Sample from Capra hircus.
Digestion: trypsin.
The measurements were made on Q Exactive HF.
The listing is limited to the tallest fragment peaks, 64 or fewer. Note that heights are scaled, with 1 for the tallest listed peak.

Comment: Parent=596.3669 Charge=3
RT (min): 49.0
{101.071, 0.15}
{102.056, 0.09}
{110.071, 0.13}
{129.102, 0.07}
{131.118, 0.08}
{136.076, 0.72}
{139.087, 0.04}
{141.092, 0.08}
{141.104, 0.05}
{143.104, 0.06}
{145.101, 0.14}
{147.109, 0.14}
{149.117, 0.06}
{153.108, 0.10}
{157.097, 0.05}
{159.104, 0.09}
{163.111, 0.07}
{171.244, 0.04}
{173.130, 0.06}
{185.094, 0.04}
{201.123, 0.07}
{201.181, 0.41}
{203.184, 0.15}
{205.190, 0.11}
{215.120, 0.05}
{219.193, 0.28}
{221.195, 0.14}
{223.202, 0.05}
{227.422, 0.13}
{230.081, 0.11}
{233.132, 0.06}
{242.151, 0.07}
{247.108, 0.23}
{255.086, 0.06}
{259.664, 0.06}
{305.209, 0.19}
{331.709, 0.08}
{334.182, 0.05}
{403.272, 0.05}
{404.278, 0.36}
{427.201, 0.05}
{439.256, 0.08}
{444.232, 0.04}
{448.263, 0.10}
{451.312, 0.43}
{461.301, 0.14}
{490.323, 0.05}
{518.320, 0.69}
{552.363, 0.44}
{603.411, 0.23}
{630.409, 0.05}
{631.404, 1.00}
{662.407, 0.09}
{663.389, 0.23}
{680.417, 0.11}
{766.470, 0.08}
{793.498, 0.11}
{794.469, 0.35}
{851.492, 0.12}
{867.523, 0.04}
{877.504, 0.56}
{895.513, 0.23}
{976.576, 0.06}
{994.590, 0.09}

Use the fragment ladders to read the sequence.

The precursor appears at m/z 596.3669 with charge 3+; its neutral mass is 1786.079 Da.

Reading the y ions from the C-terminus, with water plus a proton (19.018) as the start:
y1 451.312: +432.294 = K(+304.21)
y2 552.363: +101.051 = T
y3 680.417: +128.054 = Q
y4 793.498: +113.081 = L/I
From the last y ion up to MH+: 993.59 = a gap of unknown composition

b ions read from the N-terminal end; the starting point is a proton (1.007):
b1 404.278: +403.271 = V with the terminal +304.21
b2 461.301: +57.023 = G
b3 518.320: +57.019 = G
b4 631.404: +113.084 = L/I
b5 794.469: +163.065 = Y
b6 895.513: +101.044 = T
b7 994.590: +99.077 = V

matched_peptide = [iTRAQ8plex]-VGGIYTVLQTK[iTRAQ8plex]; calculated_mass = 1786.081 Da. These steps cannot tell L from I.

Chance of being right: 90%
Alternative assignments: [iTRAQ8plex]-VGGIYTVIQTK[iTRAQ8plex] 10%
Matched peaks (best match): b4 631.404, Y immonium 136.076, b3 518.320, b6-H2O 877.504, y2 552.363, y1 451.312, b1 404.278, b5 794.469, a4 603.411, y3-NH3 663.389, b6 895.513, intact tag 305.209, Q immonium 101.071, b2 461.301, y3 680.417, y4 793.498, y3-H2O 662.407, b7 994.590, y3-H2O++ 331.709, a5 766.470, internal TV 201.123, b7-H2O 976.576, a3 490.323, a6 867.523